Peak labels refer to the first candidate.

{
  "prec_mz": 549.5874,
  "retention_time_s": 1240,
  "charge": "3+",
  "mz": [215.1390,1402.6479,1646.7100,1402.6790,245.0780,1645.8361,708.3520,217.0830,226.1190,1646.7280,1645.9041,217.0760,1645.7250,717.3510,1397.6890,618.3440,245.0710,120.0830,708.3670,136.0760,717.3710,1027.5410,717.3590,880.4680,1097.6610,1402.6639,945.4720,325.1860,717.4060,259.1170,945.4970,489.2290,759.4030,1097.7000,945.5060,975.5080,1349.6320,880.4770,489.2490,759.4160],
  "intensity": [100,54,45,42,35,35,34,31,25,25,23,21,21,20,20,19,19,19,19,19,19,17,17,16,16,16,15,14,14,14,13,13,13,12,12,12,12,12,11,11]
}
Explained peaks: y(5) at 618.3440, y(6) +V at 717.4060, y(7) +Y at 880.4770, y(8) +F at 1027.5410, y(11) +DEM at 1402.6479, b(2) +DE at 245.0780, a(2) at 217.0830, parent at 1646.7280, imm F at 120.0830, imm Y at 136.0760
Shortlist:
1) DEDEMFYVDLDKK - 0.90
Modifications: none; Chemical formula: C72H107N15O27S; Precursor mass error: +13.5 ppm; Explained intensity: 27%; Backbone bonds with an ion: 5 of 12; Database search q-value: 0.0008; Source protein: HLA class II histocompatibility antigen, DP alpha 1 chain (HLA-DPA1, P20036); Position in protein: 58-70; Taxon: Homo sapiens; Observed mass: 1645.740 Da; Order taken from the database: D1-E2, D3-M5, D9-K13

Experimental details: The biological source of the sample is Homo sapiens. Experimental condition: run type: fraction series; strain: IHW09061; material: HLA-homozygous B lymphoblastoid cells; medium: RPMI with 15% fetal bovine serum and sodium pyruvate; extract: HLA-DQ-bound peptides (SPVL3 antibody affinity eluate); fraction: RP-HPLC fraction 21. Proteolytic digestion was not part of the sample preparation. Instrument = TripleTOF 5600.